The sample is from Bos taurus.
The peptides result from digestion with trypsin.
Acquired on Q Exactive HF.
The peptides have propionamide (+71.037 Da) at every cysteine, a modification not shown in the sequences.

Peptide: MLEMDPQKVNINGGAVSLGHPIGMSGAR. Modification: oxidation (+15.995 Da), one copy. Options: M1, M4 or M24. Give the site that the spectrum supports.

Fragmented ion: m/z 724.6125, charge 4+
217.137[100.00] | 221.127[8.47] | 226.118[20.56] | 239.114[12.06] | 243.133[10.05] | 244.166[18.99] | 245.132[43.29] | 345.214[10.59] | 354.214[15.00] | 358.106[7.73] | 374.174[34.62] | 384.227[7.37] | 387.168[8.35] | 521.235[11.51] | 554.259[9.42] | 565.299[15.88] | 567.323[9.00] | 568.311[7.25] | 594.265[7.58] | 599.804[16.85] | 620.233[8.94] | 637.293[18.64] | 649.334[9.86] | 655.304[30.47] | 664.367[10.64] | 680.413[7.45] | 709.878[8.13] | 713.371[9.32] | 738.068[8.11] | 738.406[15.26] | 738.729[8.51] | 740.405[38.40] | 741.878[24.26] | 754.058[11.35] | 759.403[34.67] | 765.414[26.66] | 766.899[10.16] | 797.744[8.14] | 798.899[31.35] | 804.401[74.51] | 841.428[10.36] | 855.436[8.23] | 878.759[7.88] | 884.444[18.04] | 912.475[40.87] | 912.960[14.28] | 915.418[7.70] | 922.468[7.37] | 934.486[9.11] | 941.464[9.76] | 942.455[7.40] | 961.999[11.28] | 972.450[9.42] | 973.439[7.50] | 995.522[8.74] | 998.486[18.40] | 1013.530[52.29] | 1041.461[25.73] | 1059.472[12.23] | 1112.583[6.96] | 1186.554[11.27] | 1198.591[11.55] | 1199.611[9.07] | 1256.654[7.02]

The modification is on M24: MLEMDPQKVNINGGAVSLGHPIGM[+15.9949]SGAR. Take y23+++ at 759.403, y8+ at 804.401 and y19++ at 912.475: this evidence fits M24 and not M4. A fit to b2+ at 245.132, y8+ at 804.401 and y19++ at 912.475 is obtained with M24 and not with M1.

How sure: 0.99
Peak identities: 594.27: y6+, 804.40: y8+, 941.46: y9+, 998.49: y10+, 1198.59: y12+, 599.80: y12++, 649.33: y13++, 713.37: y15++, 741.88: y16++, 798.90: y17++, 855.44: y18++, 912.48: y19++, 962.00: y20++, 759.40: y23+++, 797.74: y24+++, 841.43: y25+++, 884.44: y26+++, 245.13: b2+, 374.17: b3+, 620.23: b5+, 973.44: b8+, 1186.55: b10+, 740.41: y8-CH4SO+, 934.49: y10-CH4SO+, 709.88: y16-CH4SO++, 766.90: y17-CH4SO++, 217.14: a2+, 226.12: int PQ, 243.13: int LE, 354.21: int PQK, 567.32: int PQKVN, 680.41: int PQKVNI